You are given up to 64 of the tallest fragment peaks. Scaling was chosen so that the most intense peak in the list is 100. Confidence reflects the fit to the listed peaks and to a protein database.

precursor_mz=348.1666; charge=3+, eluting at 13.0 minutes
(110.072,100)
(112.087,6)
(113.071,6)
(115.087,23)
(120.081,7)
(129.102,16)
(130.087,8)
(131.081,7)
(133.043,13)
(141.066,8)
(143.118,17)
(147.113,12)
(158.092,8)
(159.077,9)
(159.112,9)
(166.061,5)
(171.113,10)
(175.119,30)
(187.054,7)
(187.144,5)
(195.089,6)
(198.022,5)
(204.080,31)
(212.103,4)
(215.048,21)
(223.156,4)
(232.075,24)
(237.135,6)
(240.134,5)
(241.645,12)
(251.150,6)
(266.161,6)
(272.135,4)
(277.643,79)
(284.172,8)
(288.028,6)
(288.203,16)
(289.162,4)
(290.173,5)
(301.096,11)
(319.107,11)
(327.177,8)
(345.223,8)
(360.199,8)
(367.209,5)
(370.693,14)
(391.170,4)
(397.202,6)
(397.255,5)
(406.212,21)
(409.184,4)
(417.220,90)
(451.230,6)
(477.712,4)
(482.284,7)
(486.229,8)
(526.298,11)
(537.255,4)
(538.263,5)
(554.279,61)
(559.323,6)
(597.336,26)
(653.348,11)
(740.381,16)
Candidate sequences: {"AC[Carbamidomethyl]ASVHGANR": 0.99}
Calculated mass: 1041.4774 Da
Matched intensity: 66%
Protein match: Succinate dehydrogenase [ubiquinone] flavoprotein subunit, mitochondrial (SDHA, P31040)
Residues: 442-451
Protein's organism: Homo sapiens
What each peak is: 110.072 [imm. H], 417.220 [y4], 277.643 [y5 2+], 554.279 [y5], 204.080 [a2], 175.119 [y1], 232.075 [b2], 406.212 [y8 2+], 740.381 [y7], 370.693 [y7 2+], 133.043 [imm. C(cam)], 319.107 [int C[Carbamidomethyl]AS], 653.348 [y6], 301.096 [int C[Carbamidomethyl]AS-H2O], 159.077 [int AS], 327.177 [y6 2+], 141.066 [int AS-H2O], 486.229 [y9 2+], 158.092 [y1-NH3], 360.199 [y3], 131.081 [int AS-CO], 112.087 [imm. R-NH3], 237.135 [int VH], 195.089 [int HG], 397.202 [y8-H2O 2+], 289.162 [y2], 272.135 [y2-NH3], 477.712 [y9-NH3 2+], 537.255 [y5-NH3]

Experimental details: The sample analysed here came from Homo sapiens. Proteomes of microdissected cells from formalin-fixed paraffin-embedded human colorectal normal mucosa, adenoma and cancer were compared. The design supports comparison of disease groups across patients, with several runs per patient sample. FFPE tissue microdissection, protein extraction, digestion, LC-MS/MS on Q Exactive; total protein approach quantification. Conditions of this sample: material: colorectal tissue, microdissected cells (FFPE); clinical group: adenoma. Ion dissociation was performed by HCD.